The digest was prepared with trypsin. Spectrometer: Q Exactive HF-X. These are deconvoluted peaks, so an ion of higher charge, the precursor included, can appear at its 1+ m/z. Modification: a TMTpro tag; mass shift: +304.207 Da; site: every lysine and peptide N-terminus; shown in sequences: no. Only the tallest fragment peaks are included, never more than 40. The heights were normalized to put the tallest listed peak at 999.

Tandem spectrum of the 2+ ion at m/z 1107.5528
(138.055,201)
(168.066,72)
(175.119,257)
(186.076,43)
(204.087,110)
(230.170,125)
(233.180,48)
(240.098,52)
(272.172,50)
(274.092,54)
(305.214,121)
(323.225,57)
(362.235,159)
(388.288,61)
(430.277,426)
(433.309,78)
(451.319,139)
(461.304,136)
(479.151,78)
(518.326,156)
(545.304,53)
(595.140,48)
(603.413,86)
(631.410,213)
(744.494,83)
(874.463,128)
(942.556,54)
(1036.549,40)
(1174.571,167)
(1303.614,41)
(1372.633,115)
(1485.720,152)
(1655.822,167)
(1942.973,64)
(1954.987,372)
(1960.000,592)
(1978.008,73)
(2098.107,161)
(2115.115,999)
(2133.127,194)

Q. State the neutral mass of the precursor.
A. Neutral mass: 2213.091 Da; formula: (m/z − 1.00728) × 2.

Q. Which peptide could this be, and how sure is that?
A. GVGIIS(ph)EGNETVEDIAAR
Posterior probability: 99%

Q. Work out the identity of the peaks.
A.
y1: 175.119
y4: 430.277
y5: 545.304
y8: 874.463
y11: 1174.571
y12: 1303.614
b1: 362.235
b2: 461.304
b3: 518.326
b4: 631.410
b5: 744.494
y13-H3PO4: 1372.633
y14-H3PO4: 1485.720
y16-H3PO4: 1655.822
b7-H3PO4: 942.556
a2: 433.309
a4: 603.413
intact tag: 305.214

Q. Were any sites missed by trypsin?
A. None.

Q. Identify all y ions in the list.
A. y1, y4, y5, y8, y11 and y12.

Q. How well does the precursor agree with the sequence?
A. The computed m/z is 1107.5524; the error is therefore +0.4 ppm.

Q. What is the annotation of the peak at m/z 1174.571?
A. mz=1174.571; ion=y11; description=the last 11 residues (GNETVEDIAAR), charge 1+